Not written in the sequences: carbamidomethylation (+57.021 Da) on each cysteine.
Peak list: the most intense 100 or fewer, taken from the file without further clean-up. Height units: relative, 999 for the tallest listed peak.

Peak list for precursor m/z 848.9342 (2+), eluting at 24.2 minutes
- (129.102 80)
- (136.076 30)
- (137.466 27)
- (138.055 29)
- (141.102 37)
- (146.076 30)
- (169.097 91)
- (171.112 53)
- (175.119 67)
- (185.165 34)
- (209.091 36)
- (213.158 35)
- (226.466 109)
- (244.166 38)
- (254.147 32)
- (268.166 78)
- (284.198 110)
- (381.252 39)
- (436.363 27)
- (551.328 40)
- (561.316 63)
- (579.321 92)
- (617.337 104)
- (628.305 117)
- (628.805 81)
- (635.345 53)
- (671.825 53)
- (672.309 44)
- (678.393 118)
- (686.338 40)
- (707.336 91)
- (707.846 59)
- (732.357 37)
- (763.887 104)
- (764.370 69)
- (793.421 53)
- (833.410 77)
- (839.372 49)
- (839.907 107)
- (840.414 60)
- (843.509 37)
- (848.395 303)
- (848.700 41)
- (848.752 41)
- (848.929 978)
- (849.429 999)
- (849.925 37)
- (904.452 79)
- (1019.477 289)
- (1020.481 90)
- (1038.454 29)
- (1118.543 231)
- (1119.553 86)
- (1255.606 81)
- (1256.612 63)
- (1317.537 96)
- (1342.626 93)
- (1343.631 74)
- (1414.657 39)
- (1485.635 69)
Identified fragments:
- 849.429: precursor++ M+1
- 848.929: precursor++
- 1019.477: y10
- 1118.543: y11
- 678.393: b7
- 628.305: y12++
- 284.198: b3
- 617.337: y6
- 763.887: y15++
- 1342.626: y13
- 579.321: b6
- 707.336: y14++
- 1020.481: y10 M+1
- 1119.553: y11 M+1
- 628.805: y12++ M+1
- 1255.606: y12
- 904.452: y9
- 833.410: y8
- 1343.631: y13 M+1
- 175.119: y1
- 1256.612: y12 M+1
- 561.316: b6-H2O
- 793.421: b8
- 171.112: b2
- 671.825: y13++
- 551.328: a6
- 732.357: y7
- 849.925: precursor++ M+2
Ranking:
- GILASHVDATDSAVGQR | 99%
Modifications: none
Elemental formula: C70H117N23O26
Cleavages seen: 11 of 16
Precursor neutral mass: 1695.854 Da

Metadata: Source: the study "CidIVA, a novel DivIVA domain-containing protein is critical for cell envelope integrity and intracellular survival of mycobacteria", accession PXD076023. The study examines the function of DivIVA-domain proteins of Mycobacterium smegmatis, here the interaction partners of Msm5083 in lipid biogenesis. Anti-FLAG immunoprecipitates from a strain expressing 3XFLAG-tagged Msm5083 and from a control strain carrying the empty 3XFLAG vector, both grown 12 h, were compared in four biological replicates each. Conditions of this sample: organism: Mycobacterium smegmatis; material: cell lysate immunoprecipitate; treatment: anti-FLAG pull-down; time: 12 h growth. Enzyme used for proteolysis: trypsin. Setup: orbitrap, HCD.